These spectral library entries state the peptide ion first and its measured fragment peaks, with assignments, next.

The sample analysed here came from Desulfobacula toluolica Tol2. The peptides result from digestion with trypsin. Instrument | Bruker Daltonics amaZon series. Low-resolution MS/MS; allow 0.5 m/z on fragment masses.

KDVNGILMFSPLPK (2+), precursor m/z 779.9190
206.8	87	?
225.6	218	?
243.9	96	b2 or y2
454.3	229	y4
455.0	155	?
523.2	146	y9++ or y5-H2O
541.4	196	y5
575.2	119	?
583.2	124	?
627.2	210	b6
688.2	128	y6
703.6	116	?
715.8	89	y13++
724.6	85	?
740.4	102	b7
741.4	100	?
760.6	104	?
762.8	118	?
769.2	82	?
771.4	999	precursor-H2O++
803.0	96	?
819.3	540	y7
832.3	78	?
835.4	133	?
871.7	83	b8
872.4	76	?
932.8	190	?
933.7	198	?
996.4	127	?
1018.5	145	b9
1019.7	130	?
1101.9	104	?
1102.6	175	y10
1106.6	104	?
1315.8	313	y12
1316.8	116	y12 13C
1317.7	79	?
1412.8	75	?
1430.7	110	y13
1432.8	83	?
ID confidence: 99%

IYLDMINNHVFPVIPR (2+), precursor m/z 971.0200
272.0	265	y2
385.2	205	y3
489.2	49	?
581.4	999	y5
636.2	30	?
711.4	35	y6-NH3
719.3	206	y12++
720.4	29	?
728.5	626	y6
776.4	46	y13++
776.9	50	?
821.4	27	?
827.5	194	y7
864.2	27	?
954.2	102	?
960.3	32	?
960.9	100	?
962.9	583	precursor-NH3++
963.4	545	?
965.5	61	?
995.4	27	?
1044.5	26	?
1078.6	46	y9
1079.7	38	y9 13C
1114.5	48	b9
1115.7	29	?
1116.6	29	?
1191.6	29	?
1192.5	36	?
1193.7	82	?
1197.7	28	?
1213.7	545	b10
1360.8	750	b11
1557.1	44	?
1558.1	55	?
1558.8	73	?
1559.6	26	?
1665.7	124	?
1669.9	516	b14
1673.0	55	?
ID confidence: 99%

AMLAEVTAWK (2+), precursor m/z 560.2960
126.9	95	?
146.9	213	y1
174.9	225	?
202.8	346	?
271.0	131	?
315.1	51	y2-H2O
316.0	275	b3
333.1	410	y2
342.0	78	?
359.1	104	a4
387.1	212	b4
401.2	62	?
404.3	532	y3
459.2	622	y8++
471.3	86	?
488.1	82	y4-NH3 or a5
493.5	62	?
498.1	67	b5-H2O
505.2	631	y4
516.2	334	b5
525.1	56	?
549.4	51	?
551.3	202	precursor-H2O++
551.7	167	?
556.2	70	?
577.8	92	?
597.2	89	b6-H2O
604.3	500	y5
615.3	515	b6
634.4	70	?
716.3	392	b7
721.5	69	?
733.3	693	y6
769.3	107	b8-H2O
787.4	285	b8
804.4	704	y7
917.5	999	y8
955.5	72	b9-H2O
973.5	673	b9
1104.5	113	?
ID confidence: 99%